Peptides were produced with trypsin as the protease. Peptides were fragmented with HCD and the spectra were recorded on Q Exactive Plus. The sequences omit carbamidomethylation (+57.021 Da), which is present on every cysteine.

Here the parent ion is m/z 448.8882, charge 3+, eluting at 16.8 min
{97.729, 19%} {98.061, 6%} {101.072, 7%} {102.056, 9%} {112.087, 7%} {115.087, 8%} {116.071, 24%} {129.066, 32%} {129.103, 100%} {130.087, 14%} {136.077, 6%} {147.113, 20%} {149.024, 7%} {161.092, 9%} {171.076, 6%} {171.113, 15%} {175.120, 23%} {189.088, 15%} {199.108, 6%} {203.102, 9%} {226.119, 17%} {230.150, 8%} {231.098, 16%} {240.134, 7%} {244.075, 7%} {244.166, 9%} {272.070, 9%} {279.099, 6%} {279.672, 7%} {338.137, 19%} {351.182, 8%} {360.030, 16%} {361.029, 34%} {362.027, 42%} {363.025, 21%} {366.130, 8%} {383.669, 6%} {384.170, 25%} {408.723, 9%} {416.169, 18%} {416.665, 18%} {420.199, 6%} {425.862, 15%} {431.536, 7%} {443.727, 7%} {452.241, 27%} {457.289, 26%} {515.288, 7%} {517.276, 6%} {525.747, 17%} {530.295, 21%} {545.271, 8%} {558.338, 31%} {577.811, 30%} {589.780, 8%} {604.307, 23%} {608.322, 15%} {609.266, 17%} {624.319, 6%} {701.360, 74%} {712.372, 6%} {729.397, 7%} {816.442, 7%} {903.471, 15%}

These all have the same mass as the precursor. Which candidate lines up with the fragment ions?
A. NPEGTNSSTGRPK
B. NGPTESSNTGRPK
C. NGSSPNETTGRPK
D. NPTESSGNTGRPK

Pick D, NPTESSGNTGRPK.

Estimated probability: 99%
Labelled peaks: 147.113: y(1) +K | 244.166: y(2) +P | 457.289: y(4) +GR | 558.338: y(5) +T | 279.672: y(5)++ | 729.397: y(7) +GN | 816.442: y(8) +S | 408.723: y(8)++ | 903.471: y(9) +S | 452.241: y(9)++ | 129.103: y(1)-H2O | 130.087: y(1)-NH3 | 712.372: y(7)-NH3 | 443.727: y(9)-NH3++ | 102.056: immonium E | 112.087: immonium R-NH3